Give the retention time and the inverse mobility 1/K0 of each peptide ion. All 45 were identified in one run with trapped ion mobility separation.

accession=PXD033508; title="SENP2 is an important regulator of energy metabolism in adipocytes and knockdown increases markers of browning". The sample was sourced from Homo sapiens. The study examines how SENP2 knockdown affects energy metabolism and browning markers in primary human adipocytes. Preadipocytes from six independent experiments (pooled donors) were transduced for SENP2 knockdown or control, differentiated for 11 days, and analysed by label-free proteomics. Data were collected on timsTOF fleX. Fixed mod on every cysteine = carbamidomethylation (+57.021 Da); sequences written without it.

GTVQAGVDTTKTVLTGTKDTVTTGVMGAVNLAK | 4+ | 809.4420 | 54.9 min | 1.041
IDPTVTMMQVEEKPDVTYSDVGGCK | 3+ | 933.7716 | 41.6 min | 0.991
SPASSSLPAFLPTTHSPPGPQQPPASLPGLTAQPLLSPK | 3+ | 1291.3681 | 63.1 min | 1.135
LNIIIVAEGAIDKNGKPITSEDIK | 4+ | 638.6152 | 58.9 min | 0.906
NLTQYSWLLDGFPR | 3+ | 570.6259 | 77.9 min | 0.795
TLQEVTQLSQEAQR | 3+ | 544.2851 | 28.7 min | 0.804
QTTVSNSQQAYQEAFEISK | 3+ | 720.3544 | 36.0 min | 0.909
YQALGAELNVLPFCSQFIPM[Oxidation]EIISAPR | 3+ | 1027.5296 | 79.6 min | 1.031
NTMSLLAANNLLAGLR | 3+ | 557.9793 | 73.0 min | 0.818
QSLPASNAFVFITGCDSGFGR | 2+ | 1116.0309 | 68.6 min | 1.200
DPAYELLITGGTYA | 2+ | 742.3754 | 69.2 min | 0.969
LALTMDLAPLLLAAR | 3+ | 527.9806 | 80.1 min | 0.820
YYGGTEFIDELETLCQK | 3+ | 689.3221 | 74.2 min | 0.878
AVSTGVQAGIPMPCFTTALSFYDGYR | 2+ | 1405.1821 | 79.1 min | 1.361
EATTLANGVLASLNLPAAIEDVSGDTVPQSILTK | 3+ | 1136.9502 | 80.2 min | 1.126
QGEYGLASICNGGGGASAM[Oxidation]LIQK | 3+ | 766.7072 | 38.5 min | 0.997
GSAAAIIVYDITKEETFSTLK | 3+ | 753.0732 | 74.5 min | 0.969
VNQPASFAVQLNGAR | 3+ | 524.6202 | 32.0 min | 0.769
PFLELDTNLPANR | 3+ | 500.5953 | 47.1 min | 0.824
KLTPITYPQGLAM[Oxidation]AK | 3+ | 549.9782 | 28.0 min | 0.886
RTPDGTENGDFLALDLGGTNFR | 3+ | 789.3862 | 54.7 min | 0.905
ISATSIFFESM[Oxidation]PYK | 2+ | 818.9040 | 52.5 min | 1.030
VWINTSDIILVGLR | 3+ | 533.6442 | 76.0 min | 0.805
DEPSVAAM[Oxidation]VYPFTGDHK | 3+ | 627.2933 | 33.7 min | 0.875
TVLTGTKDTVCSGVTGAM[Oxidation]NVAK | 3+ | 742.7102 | 21.8 min | 1.008
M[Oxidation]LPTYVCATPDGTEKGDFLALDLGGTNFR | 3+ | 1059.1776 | 62.6 min | 1.083
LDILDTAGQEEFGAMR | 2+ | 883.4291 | 53.6 min | 1.063
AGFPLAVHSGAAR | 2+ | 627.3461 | 19.5 min | 0.953
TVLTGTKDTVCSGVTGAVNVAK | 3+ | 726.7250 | 27.0 min | 0.991
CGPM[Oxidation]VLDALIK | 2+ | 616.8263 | 48.0 min | 0.908
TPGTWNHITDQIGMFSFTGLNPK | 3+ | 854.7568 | 69.2 min | 0.956
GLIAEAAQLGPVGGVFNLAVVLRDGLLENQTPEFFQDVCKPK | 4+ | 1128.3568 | 80.5 min | 1.201
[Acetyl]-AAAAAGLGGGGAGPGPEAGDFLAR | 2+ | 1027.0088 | 52.9 min | 1.249
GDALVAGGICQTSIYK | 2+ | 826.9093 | 33.2 min | 1.044
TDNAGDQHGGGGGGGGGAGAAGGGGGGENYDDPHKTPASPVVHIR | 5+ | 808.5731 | 10.0 min | 1.010
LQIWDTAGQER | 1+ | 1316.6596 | 31.4 min | 1.537
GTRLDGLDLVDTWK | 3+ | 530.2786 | 50.3 min | 0.790
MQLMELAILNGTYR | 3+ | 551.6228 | 69.7 min | 0.834
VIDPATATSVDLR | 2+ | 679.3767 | 29.2 min | 0.980
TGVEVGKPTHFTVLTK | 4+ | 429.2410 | 20.1 min | 0.792
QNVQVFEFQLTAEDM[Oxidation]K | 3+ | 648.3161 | 50.1 min | 0.880
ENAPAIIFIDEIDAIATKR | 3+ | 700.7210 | 80.0 min | 0.945
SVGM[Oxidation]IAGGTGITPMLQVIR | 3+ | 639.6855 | 57.9 min | 0.898
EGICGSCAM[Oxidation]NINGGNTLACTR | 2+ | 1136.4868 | 20.6 min | 1.186
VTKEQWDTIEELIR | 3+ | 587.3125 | 60.2 min | 0.774